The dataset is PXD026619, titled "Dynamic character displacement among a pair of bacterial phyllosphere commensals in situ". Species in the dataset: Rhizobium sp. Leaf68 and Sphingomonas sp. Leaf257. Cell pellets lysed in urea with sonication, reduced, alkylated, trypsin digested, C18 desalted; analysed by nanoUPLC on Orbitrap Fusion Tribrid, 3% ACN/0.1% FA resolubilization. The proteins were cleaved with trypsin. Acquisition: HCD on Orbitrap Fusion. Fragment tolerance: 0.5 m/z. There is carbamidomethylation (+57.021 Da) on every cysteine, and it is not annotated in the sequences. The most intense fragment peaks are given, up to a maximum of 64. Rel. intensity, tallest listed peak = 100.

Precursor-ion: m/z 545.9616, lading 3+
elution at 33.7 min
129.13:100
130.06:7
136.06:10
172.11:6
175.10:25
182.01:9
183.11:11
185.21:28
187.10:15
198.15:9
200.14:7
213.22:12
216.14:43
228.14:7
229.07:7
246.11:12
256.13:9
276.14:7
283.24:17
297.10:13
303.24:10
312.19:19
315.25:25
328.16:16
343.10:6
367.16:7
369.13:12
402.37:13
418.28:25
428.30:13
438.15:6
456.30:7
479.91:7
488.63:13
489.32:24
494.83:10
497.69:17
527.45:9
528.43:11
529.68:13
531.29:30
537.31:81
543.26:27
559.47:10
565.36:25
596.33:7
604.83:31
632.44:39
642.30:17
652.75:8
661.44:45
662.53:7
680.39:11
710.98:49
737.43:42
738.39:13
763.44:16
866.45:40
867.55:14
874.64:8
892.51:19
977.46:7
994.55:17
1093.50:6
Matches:
* SKVIDVQEGDYVKR | secure
Precursor error: +0.1 ppm | Intensity explained: 45% | Cleavages seen: 12 of 13 | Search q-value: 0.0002 | Order not shown by the fragments: S1-K2
Peak annotations:
129.13:100 = ?
130.06:7 = ?
136.06:10 = Imm-Y
172.11:6 = ?
175.10:25 = y1
182.01:9 = ?
183.11:11 = ?
185.21:28 = ?
187.10:15 = ?
198.15:9 = b2-18
200.14:7 = ?
213.22:12 = ?
216.14:43 = b2
228.14:7 = ?
229.07:7 = ?
246.11:12 = ?
256.13:9 = ?
276.14:7 = ?
283.24:17 = y4^2+
297.10:13 = ?
303.24:10 = y2
312.19:19 = ?
315.25:25 = b3
328.16:16 = ?
343.10:6 = ?
367.16:7 = ?
369.13:12 = ?
402.37:13 = y3
418.28:25 = ?
428.30:13 = b4
438.15:6 = ?
456.30:7 = ?
479.91:7 = ?
488.63:13 = ?
489.32:24 = ?
494.83:10 = ?
497.69:17 = y8^2+
527.45:9 = b10-18^2+
528.43:11 = ?
529.68:13 = ?
531.29:30 = ?
537.31:81 = ?
543.26:27 = b5
559.47:10 = ?
565.36:25 = y4
596.33:7 = ?
604.83:31 = y10^2+
632.44:39 = ?
642.30:17 = b6
652.75:8 = ?
661.44:45 = y11^2+
662.53:7 = ?
680.39:11 = y5
710.98:49 = y12^2+
737.43:42 = y6
738.39:13 = y6 isotope
763.44:16 = ?
866.45:40 = y7
867.55:14 = y7 isotope
874.64:8 = ?
892.51:19 = ?
977.46:7 = y8-17
994.55:17 = y8
1093.50:6 = y9